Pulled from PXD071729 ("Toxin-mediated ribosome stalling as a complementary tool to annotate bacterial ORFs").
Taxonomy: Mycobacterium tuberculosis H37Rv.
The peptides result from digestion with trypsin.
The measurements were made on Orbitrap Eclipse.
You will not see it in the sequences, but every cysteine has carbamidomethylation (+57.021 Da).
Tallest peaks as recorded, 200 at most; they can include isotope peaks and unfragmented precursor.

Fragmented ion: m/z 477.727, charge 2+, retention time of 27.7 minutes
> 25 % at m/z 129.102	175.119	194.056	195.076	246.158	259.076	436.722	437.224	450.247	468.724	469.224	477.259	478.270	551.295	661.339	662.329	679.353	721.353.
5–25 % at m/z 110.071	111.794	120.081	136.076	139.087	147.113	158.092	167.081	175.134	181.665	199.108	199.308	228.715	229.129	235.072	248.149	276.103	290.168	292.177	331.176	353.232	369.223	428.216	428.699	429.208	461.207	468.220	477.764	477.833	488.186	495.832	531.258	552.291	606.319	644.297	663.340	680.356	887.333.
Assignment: QM(+15.99)QTGFAR (0.99)
Modified residues: oxidation on M2
Calculated monoisotopic mass: 953.4389 Da
Bonds covered: 5 of 7
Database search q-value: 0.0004
Protein: NADH-quinone oxidoreductase subunit L (nuoL, P9WIW1)
Position in protein: 603-610
Residues the ladder does not order: Q1-M2, G5-F6
Peak identities:
ion	m/z
p-H2O^2	468.72
y6	679.35
y4	450.25
y1	175.12
y5	551.30
p-H2O^2 13C	469.22
y6-NH3	662.33
b2-NH3	259.08
y6-H2O	661.34
y2	246.16
imm F	120.08
y6-H2O^2	331.18
y6 13C	680.36
b4-NH3	488.19
b2	276.10
y2-NH3	229.13
y1-NH3	158.09